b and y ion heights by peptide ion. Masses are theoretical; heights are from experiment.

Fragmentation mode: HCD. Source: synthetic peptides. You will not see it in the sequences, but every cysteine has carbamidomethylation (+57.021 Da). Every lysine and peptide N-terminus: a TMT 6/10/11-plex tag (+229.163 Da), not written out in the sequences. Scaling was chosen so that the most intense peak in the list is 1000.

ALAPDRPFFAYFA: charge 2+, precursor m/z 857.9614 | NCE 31
237.123,320 [y2]
301.207,570 [b1]
414.291,620 [b2]
427.258,200 [b6²⁺]
485.328,800 [b3]
622.853,160 [b9²⁺]
658.372,480 [b10²⁺]
697.408,470 [b5]
739.903,1000 [b11²⁺]
813.438,770 [b12²⁺]
853.509,110 [b6]
1018.515,520 [y8]
1230.594,490 [y10]
1301.631,300 [y11]
1315.736,120 [b10]
1414.715,270 [y12]
1478.799,140 [b11]

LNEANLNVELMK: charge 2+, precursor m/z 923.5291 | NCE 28
343.254,720 [b1]
376.276,1000 [y1]
457.297,330 [b2]
507.316,600 [y2]
586.340,800 [b3]
620.400,670 [y3]
657.377,410 [b4]
749.443,590 [y4]
771.420,490 [b5]
848.511,290 [y5]
884.504,480 [b6]
962.554,490 [y6]
998.547,380 [b7]
1075.638,220 [y7]
1097.615,360 [b8]
1189.681,290 [y8]
1226.658,450 [b9]
1260.718,410 [y9]
1339.742,260 [b10]
1389.761,110 [y10]
1470.782,240 [b11]
1503.804,250 [y11]

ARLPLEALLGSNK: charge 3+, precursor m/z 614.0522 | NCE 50
229.158,391 [b2²⁺]
285.700,43 [b3²⁺]
301.207,159 [b1]
334.226,145 [b4²⁺]
376.276,362 [y1]
390.768,174 [b5²⁺]
455.290,1000 [b6²⁺]
457.308,319 [b2]
490.319,232 [y2]
490.808,203 [b7²⁺]
547.350,58 [b8²⁺]
570.393,72 [b3]
577.351,188 [y3]
634.372,522 [y4]
667.445,43 [b4]
747.456,159 [y5]
780.529,116 [b5]
860.540,29 [y6]
909.572,652 [b6]
931.577,14 [y7]
980.609,174 [b7]
1093.693,29 [b8]

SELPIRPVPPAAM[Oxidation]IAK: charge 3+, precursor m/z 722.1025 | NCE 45
317.202,210 [b1]
354.220,20 [y4²⁺]
376.276,400 [y1]
446.245,850 [b2]
447.313,430 [y2]
463.287,200 [b6²⁺]
511.813,60 [b7²⁺]
522.310,10 [y8²⁺]
559.329,1000 [b3]
560.397,150 [y3]
561.348,100 [b8²⁺]
609.874,80 [b9²⁺]
656.382,140 [b4]
658.400,70 [b10²⁺]
693.919,160 [b11²⁺]
707.432,10 [y4]
729.438,230 [b12²⁺]
769.466,200 [b5]
778.469,10 [y5]
849.507,10 [y6]
924.553,10 [y15²⁺]
925.567,50 [b6]
946.559,20 [y7]
1022.620,20 [b7]
1043.612,10 [y8]
1121.688,50 [b8]
1386.831,50 [b11]
1457.868,30 [b12]
1789.024,40 [b15]

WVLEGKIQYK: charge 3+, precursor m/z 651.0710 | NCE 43
376.276,470 [y1]
416.250,1000 [b1]
515.318,670 [b2]
539.339,410 [y2]
586.366,150 [b6²⁺]
597.884,90 [y6²⁺]
628.402,340 [b3]
642.908,50 [b7²⁺]
662.405,50 [y7²⁺]
667.398,370 [y3]
706.937,30 [b8²⁺]
718.948,60 [y8²⁺]
757.445,310 [b4]
768.482,40 [y9²⁺]
780.482,220 [y4]
788.469,20 [b9²⁺]
814.466,120 [b5]
1171.724,20 [b6]
1194.761,40 [y6]

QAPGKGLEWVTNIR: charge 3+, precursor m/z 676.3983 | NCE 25
175.119,250 [y1]
358.229,500 [b1]
429.266,500 [b2]
620.377,750 [b8²⁺]
762.951,250 [b10²⁺]
788.441,250 [y6]
799.964,1000 [y12²⁺]
835.483,750 [y13²⁺]
870.496,250 [b12²⁺]
927.038,500 [b13²⁺]

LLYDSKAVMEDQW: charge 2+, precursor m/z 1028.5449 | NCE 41
205.097,40 [y1]
333.156,10 [y2]
343.254,1000 [b1]
456.338,380 [b2]
589.863,180 [b6²⁺]
619.402,110 [b3]
625.381,210 [b7²⁺]
674.916,110 [b8²⁺]
734.429,350 [b4]
740.436,40 [b9²⁺]
804.957,30 [b10²⁺]
821.461,60 [b5]
862.471,100 [b11²⁺]
1178.719,20 [b6]
1249.756,10 [b7]

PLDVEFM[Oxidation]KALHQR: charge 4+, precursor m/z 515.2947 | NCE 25
175.119,140 [y1]
220.622,80 [y3²⁺]
277.164,20 [y4²⁺]
303.178,70 [y2]
312.682,40 [y5²⁺]
376.888,90 [y7³⁺]
425.911,500 [y8³⁺]
440.236,360 [y3]
440.307,110 [b2]
468.926,160 [y9³⁺]
491.311,410 [y6²⁺]
501.948,280 [y10³⁺]
540.291,30 [y11³⁺]
553.320,180 [y4]
555.334,1000 [b3]
564.829,520 [y7²⁺]
586.000,40 [b11³⁺]
624.358,200 [y5]
628.687,40 [b12³⁺]
638.363,950 [y8²⁺]
654.402,710 [b4]
702.885,430 [y9²⁺]
717.907,70 [b8²⁺]
752.419,50 [y10²⁺]
753.426,140 [b9²⁺]
783.445,720 [b5]
809.968,60 [b10²⁺]
930.513,90 [b6]

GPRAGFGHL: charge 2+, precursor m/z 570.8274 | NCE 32
269.161,160 [y2]
287.192,60 [b1]
326.182,60 [y3]
408.240,40 [b6²⁺]
436.751,160 [b7²⁺]
505.280,1000 [b8²⁺]
530.272,30 [y5]
540.346,30 [b3]
601.309,40 [y6]
815.473,30 [b6]
854.463,70 [y8]
872.494,180 [b7]

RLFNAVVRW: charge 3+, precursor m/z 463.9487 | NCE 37
193.639,240 [b1²⁺]
205.097,160 [y1]
250.181,60 [b2²⁺]
361.198,130 [y2]
380.737,330 [b4²⁺]
386.271,60 [b1]
416.256,770 [b5²⁺]
460.267,760 [y3]
465.790,1000 [b6²⁺]
515.324,340 [b7²⁺]
559.335,470 [y4]
630.372,510 [y5]
744.415,380 [y6]
831.504,250 [b5]
891.484,150 [y7]
930.572,230 [b6]
1004.568,90 [y8]

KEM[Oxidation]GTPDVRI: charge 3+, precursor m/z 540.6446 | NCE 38
288.203,13 [y2]
294.218,25 [b1²⁺]
358.739,76 [b2²⁺]
387.271,1000 [y3]
511.291,63 [b5²⁺]
599.351,38 [y5]
617.331,456 [b7²⁺]
666.865,13 [b8²⁺]
700.399,89 [y6]
757.420,25 [y7]

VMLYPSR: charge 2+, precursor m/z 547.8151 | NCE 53
175.119,610 [y1]
262.151,50 [y2]
329.239,960 [b1]
359.204,180 [y3]
460.279,1000 [b2]
522.267,50 [y4]
573.363,230 [b3]
635.351,20 [y5]
736.427,10 [b4]
766.392,10 [y6]

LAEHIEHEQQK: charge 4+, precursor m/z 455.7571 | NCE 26
252.671,80 [y2²⁺]
340.700,630 [b4²⁺]
343.254,70 [b1]
353.864,70 [b7³⁺]
376.276,1000 [y1]
381.221,80 [y4²⁺]
396.879,160 [b8³⁺]
397.242,90 [b5²⁺]
414.291,100 [b2]
426.565,240 [y8³⁺]
439.565,580 [b9³⁺]
449.751,180 [y5²⁺]
461.763,110 [b6²⁺]
482.251,180 [b10³⁺]
504.334,770 [y2]
514.272,320 [y6²⁺]
530.293,710 [b7²⁺]
543.334,750 [b3]
570.814,520 [y7²⁺]
594.814,550 [b8²⁺]
632.393,180 [y3]
639.344,100 [y8²⁺]
658.843,260 [b9²⁺]
680.393,220 [b4]
922.520,240 [b6]